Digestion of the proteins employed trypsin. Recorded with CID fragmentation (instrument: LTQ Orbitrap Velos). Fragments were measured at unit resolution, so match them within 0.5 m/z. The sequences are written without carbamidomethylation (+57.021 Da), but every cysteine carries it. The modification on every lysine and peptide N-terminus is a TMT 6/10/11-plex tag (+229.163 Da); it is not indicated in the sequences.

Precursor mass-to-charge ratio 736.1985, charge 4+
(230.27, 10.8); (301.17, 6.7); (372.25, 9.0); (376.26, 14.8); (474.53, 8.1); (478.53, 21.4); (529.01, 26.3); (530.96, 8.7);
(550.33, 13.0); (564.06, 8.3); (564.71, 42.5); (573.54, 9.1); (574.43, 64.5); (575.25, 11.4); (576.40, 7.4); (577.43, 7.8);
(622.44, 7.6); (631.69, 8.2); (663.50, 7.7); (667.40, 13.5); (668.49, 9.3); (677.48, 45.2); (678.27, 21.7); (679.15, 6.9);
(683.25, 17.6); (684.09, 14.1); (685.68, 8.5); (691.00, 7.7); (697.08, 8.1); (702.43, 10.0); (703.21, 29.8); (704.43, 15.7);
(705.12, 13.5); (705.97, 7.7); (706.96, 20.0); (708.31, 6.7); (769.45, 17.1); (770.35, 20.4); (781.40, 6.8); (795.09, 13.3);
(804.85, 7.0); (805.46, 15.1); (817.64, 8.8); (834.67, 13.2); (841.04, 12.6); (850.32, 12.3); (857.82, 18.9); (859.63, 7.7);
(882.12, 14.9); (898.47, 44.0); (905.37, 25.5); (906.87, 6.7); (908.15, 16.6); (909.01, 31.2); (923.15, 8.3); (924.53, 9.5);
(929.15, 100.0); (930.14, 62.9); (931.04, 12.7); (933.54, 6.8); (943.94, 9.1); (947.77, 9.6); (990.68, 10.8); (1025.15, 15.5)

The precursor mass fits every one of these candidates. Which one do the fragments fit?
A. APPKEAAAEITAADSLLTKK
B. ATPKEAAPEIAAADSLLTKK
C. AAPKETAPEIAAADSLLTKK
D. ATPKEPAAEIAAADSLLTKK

Answer: C (AAPKETAPEIAAADSLLTKK).

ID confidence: confident, 99%
Ion assignments: b(1) = 301.17, b(2) = 372.25, y(1) = 376.26, y(4)^2 = 474.53, b(5)^2 = 478.53, b(6)^2 = 529.01, b(7)^2 = 564.71, y(12)^3 = 573.54, y(6)^2 = 574.43, y(8)^2 = 667.40, b(9)^2 = 677.48, y(9)^2 = 703.21, b(11)^2 = 769.45, y(11)^2 = 795.09, b(12)^2 = 805.46, y(3)-NH3 = 817.64, y(3) = 834.67, y(18)^3 = 857.82, y(12)^2 = 859.63, b(14)^2 = 898.47, y(13)^2 = 908.15, y(14)^2 = 943.94, y(4) = 947.77